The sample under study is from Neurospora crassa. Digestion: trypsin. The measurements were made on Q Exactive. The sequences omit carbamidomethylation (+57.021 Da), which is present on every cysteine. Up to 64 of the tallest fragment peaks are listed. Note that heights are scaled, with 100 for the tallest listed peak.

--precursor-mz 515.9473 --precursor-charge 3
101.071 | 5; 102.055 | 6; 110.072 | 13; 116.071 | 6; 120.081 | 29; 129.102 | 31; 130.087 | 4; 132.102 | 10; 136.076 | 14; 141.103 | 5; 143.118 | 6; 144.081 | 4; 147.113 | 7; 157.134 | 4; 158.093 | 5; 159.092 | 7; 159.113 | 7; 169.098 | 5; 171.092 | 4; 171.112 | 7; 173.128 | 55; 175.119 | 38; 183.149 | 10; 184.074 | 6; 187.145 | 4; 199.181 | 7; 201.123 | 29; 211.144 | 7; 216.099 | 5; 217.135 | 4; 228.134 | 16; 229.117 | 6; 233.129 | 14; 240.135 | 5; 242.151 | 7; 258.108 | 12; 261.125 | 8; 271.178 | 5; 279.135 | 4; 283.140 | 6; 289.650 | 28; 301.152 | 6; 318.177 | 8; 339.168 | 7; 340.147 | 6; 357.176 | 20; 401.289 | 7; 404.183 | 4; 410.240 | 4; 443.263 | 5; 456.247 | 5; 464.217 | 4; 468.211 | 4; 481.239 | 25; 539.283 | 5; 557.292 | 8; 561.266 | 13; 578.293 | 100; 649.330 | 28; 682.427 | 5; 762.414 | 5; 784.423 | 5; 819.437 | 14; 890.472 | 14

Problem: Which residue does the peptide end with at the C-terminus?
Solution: R, arginine.

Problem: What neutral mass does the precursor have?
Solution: That works out to 1544.820 Da: (m/z − 1.00728) × 3.

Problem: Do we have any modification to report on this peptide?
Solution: Yes. To report: methylation on E13.

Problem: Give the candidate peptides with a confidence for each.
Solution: SIVQEVAGLAPYE[Methyl]R (prob. 0.90)

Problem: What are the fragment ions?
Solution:
| m/z | ion |
|---|---|
| 578.293 | y4 |
| 173.128 | a2 |
| 175.119 | y1 |
| 201.123 | b2 |
| 289.650 | y4(2+) |
| 649.330 | y5 |
| 481.239 | y3 |
| 357.176 | internal-VQE |
| 228.134 | internal-VQ |
| 136.076 | imm. Y |
| 819.437 | y7 |
| 890.472 | y8 |
| 233.129 | internal-PY-CO |
| 561.266 | y4-NH3 |
| 258.108 | internal-QE |
| 318.177 | y2 |
| 261.125 | internal-PY |
| 557.292 | b5 |
| 171.112 | internal-VA |
| 242.151 | internal-AGL |
| 339.168 | internal-VQE-H2O |
| 143.118 | internal-VA-CO |
| 229.117 | internal-EV |
| 102.055 | imm. E |
| 301.152 | y2-NH3 |
| 539.283 | b5-H2O |
| 784.423 | b8 |
| 141.103 | internal-AP-CO |
| 169.098 | internal-AP |
| 456.247 | internal-VQEV |
| 101.071 | imm. Q |
| 158.093 | y1-NH3 |
| 762.414 | y6 |
| 410.240 | b4-H2O |
| 404.183 | internal-PYE[Methyl] |
| 464.217 | y3-NH3 |

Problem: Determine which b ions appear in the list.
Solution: b2, b5 and b8.